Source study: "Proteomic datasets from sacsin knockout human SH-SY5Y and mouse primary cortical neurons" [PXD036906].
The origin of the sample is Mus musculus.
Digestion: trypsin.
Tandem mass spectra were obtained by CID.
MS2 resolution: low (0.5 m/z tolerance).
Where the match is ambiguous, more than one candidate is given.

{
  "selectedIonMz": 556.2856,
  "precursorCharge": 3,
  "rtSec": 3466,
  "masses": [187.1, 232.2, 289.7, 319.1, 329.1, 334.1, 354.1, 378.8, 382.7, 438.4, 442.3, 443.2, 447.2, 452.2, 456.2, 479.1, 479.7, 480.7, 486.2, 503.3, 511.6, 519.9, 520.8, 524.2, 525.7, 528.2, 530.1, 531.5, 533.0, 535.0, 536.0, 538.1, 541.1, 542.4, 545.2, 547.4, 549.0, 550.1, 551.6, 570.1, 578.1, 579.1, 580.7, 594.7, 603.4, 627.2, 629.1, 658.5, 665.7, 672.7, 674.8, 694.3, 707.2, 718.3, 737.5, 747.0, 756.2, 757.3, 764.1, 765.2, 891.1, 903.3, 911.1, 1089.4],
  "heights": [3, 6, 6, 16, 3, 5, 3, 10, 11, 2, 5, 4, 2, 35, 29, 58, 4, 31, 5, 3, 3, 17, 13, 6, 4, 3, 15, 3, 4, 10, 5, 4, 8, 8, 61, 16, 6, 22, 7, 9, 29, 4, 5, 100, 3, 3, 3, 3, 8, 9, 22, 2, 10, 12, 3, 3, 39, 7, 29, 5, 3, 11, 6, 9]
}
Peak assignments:
- 319.1: y(3)
- 479.1: y(4)
- 578.1: y(5)
- 707.2: y(6)
- 354.1: y(6)²⁺
- 764.1: y(7)
- 382.7: y(7)²⁺
- 456.2: y(8)²⁺
- 549.0: y(10)²⁺
- 329.1: b(1)
- 442.3: b(2)
- 570.1: b(4)
- 627.2: b(5)
- 756.2: b(6)
- 378.8: b(6)²⁺
- 903.3: b(7)
- 452.2: b(7)²⁺
- 480.7: b(8)²⁺
- 1089.4: b(9)
- 545.2: b(9)²⁺
- 594.7: b(10)²⁺
- 674.8: b(11)²⁺
- 718.3: b(12)²⁺
- 665.7: b(11)-H2O²⁺
- 550.1: p-H2O³⁺
- 579.1: y(5) M+1
- 757.3: b(6) M+1
- 765.2: y(7) M+1
Candidate sequences:
1. [TMT6plex]-VIGAGEFGEVC[Carbamidomethyl]SGR - 0.99
Modifications: a TMT 6/10/11-plex tag on the N-terminus and carbamidomethylation on C11 | Chemical formula: C68[13C]4H116N19[15N]O23S | Precursor error: +0.1 ppm | Cleavages seen: 11 of 13